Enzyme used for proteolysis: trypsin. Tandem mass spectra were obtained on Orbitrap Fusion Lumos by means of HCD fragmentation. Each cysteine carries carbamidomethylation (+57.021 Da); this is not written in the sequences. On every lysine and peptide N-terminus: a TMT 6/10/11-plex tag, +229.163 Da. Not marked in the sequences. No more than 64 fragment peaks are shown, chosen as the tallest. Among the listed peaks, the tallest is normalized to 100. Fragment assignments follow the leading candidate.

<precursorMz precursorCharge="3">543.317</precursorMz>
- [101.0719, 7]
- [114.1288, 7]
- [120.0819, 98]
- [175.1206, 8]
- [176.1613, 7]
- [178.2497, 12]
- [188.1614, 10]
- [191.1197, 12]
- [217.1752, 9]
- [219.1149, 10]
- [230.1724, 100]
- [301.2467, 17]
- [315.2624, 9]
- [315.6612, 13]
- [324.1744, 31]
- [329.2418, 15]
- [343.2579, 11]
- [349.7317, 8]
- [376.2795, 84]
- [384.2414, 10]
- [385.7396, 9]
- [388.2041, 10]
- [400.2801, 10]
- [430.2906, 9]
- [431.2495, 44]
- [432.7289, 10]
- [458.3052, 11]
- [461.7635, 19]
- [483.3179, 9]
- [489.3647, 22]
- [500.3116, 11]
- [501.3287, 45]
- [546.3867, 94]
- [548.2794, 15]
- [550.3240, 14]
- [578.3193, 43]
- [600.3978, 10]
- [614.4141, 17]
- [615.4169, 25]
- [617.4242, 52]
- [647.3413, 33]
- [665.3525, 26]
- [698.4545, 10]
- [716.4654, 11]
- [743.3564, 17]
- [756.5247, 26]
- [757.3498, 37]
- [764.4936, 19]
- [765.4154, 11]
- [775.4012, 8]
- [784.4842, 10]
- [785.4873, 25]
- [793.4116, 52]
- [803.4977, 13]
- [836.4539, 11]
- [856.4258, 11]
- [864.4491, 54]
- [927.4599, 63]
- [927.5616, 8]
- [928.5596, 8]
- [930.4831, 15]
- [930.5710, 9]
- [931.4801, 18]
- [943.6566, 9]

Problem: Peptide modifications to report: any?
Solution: Nope.

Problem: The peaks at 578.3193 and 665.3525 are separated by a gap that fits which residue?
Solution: The gap comes to 87.0332. The residue that fits is serine (S), residue mass 87.0320.

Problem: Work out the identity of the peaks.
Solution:
| m/z | ion |
|---|---|
| 376.2795 | y_1 +K |
| 489.3647 | y_2 +I |
| 546.3867 | y_3 +G |
| 617.4242 | y_4 +A |
| 764.4936 | y_5 +F |
| 431.2495 | b_2 +SN |
| 578.3193 | b_3 +F |
| 665.3525 | b_4 +S |
| 793.4116 | b_5 +Q |
| 864.4491 | b_6 +A |
| 600.3978 | y_4-NH3 |
| 647.3413 | b_4-H2O |
| 775.4012 | b_5-H2O |
| 550.3240 | a_3 |
| 765.4154 | a_5 |
| 836.4539 | a_6 |
| 191.1197 | AF-CO internal |
| 219.1149 | AF internal |
| 101.0719 | immonium Q |
| 120.0819 | immonium F |
| 230.1724 | whole tag |

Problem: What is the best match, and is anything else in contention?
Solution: SNFSQAFAGIK
Confidence: high
Other contenders: none close

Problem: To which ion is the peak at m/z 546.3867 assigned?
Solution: m/z 546.3867 = y_3; the last 3 residues (GIK), charge 1+.